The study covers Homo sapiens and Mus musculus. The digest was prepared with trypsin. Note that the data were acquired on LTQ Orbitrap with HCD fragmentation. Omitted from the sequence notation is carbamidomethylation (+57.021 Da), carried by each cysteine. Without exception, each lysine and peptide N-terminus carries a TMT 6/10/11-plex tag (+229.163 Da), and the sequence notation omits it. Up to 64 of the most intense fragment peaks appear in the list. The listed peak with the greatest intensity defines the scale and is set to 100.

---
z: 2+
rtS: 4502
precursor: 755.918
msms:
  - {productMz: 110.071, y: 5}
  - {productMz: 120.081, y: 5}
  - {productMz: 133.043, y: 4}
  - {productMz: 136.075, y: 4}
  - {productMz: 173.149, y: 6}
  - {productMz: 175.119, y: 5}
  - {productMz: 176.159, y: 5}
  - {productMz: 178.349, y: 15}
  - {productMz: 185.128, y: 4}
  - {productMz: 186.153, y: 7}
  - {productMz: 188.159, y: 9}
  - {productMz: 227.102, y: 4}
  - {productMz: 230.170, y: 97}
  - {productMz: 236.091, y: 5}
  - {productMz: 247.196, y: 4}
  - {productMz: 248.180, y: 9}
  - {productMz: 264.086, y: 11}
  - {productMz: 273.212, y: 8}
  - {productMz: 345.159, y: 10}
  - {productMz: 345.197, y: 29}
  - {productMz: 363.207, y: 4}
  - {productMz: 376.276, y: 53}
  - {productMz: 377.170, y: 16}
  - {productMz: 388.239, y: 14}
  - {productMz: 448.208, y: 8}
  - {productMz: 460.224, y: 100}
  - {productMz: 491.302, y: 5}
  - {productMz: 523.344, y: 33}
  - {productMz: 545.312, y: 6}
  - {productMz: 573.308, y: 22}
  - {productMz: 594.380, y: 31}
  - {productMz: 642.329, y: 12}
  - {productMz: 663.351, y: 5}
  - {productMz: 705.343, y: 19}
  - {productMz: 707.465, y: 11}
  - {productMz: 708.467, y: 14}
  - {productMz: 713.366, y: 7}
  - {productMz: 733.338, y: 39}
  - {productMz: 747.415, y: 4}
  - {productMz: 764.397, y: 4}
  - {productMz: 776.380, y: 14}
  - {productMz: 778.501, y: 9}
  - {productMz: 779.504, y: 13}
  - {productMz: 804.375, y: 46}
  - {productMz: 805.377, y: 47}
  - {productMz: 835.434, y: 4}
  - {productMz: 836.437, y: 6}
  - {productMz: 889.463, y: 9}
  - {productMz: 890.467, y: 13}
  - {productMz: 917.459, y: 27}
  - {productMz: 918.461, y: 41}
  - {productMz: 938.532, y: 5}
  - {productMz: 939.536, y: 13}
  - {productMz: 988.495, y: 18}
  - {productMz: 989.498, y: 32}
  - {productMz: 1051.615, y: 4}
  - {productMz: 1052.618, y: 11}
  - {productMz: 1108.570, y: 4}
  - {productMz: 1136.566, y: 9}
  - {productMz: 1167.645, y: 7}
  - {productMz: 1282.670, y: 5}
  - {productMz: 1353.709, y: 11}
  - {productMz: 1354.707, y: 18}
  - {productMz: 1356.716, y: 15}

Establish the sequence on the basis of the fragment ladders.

A neutral mass of 1509.821 Da follows from the precursor at m/z 755.918 with charge 2+.

y series from the C-terminal end, starting value H2O + H+ (19.018):
y1 376.276: +357.258 = K(+229.16)
y2 523.344: +147.068 = F
y3 594.380: +71.036 = A
y4 707.465: +113.085 = L/I
y5 778.501: +71.036 = A
y6 938.532: +160.031 = C(+57.02)
y7 1051.615: +113.083 = L/I
Difference between MH+ and the last y ion: 459.21 = tentatively D + D, after taking off the terminal +229.16

We read the b series from the N-terminus, starting from a proton (1.007):
b1 345.197: +344.190 = D with the terminal +229.16
b2 460.224: +115.027 = D
b3 573.308: +113.084 = L/I
b4 733.338: +160.030 = C(+57.02)
b5 804.375: +71.037 = A
b6 917.459: +113.084 = L/I
b7 988.495: +71.036 = A
End of the b ladder to MH+ - H2O: 504.32 = maybe F + K(+229.16); order not shown

The peptide comes out as DDLCALAFK, calculated mass 1509.827 Da. The ladders do not distinguish L from I.

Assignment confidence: 99%
Labelled peaks: 376.276 y1 +K, 523.344 y2 +F, 594.380 y3 +A, 707.465 y4 +L, 778.501 y5 +A, 938.532 y6 +C, 1051.615 y7 +L, 345.197 b1 +D, 460.224 b2 +D, 573.308 b3 +L, 733.338 b4 +C, 804.375 b5 +A, 917.459 b6 +L, 988.495 b7 +A, 545.312 a3, 705.343 a4, 776.380 a5, 889.463 a6, 185.128 internal AL, 345.159 internal LCA, 120.081 imm. F, 133.043 imm. C(cam), 230.170 cleaved tag, 805.377 b5 13C